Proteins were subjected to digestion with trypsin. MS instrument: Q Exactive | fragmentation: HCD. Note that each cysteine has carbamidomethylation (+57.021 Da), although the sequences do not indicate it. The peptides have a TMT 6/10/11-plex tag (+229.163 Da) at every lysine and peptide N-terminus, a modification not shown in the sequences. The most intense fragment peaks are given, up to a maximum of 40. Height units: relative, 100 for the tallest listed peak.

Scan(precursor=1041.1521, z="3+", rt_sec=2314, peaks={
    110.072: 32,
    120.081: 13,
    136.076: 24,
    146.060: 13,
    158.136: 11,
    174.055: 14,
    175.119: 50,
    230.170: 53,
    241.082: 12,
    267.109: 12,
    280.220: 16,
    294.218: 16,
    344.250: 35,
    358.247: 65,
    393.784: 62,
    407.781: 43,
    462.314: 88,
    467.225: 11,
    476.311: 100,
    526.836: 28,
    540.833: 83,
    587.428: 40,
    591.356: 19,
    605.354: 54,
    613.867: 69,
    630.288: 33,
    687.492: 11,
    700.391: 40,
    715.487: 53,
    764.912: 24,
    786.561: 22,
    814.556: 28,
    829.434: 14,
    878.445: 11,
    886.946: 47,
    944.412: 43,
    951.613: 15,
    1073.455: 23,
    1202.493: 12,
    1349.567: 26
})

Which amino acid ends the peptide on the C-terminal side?
It is arginine (R).

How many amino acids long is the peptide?
Number of residues: 20.

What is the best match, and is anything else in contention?
#1 KQVHEEW(+3.99)EEDFEEGQEYYER	probable, 90%

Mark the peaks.
110.072 → immonium H
120.081 → immonium F
136.076 → immonium Y
175.119 → y1+
230.170 → cleaved tag
267.109 → int. HE
294.218 → b1++
358.247 → b2++
407.781 → b3++
467.225 → y3+
476.311 → b4++
540.833 → b5++
587.428 → b1+
605.354 → b6++
630.288 → y4+
687.492 → a2+
700.391 → b7++
715.487 → b2+
764.912 → b8++
786.561 → a3+
814.556 → b3+
829.434 → b9++
886.946 → b10++
944.412 → y7+
951.613 → b4+
1073.455 → y8+
1202.493 → y9+
1349.567 → y10+

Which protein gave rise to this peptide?
Titin (Ttn, A2ASS6), residues 9997 to 10016.

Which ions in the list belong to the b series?
b1, b2, b3, b4, b5, b6, b7, b8, b9 and b10.

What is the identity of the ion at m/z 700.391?
You are looking at b7++ at m/z 700.391, which corresponds to the first 7 residues (KQVHEEW), charge 2+.

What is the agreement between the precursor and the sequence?
The mass error is -0.3 ppm, as the calculated m/z is 1041.1524.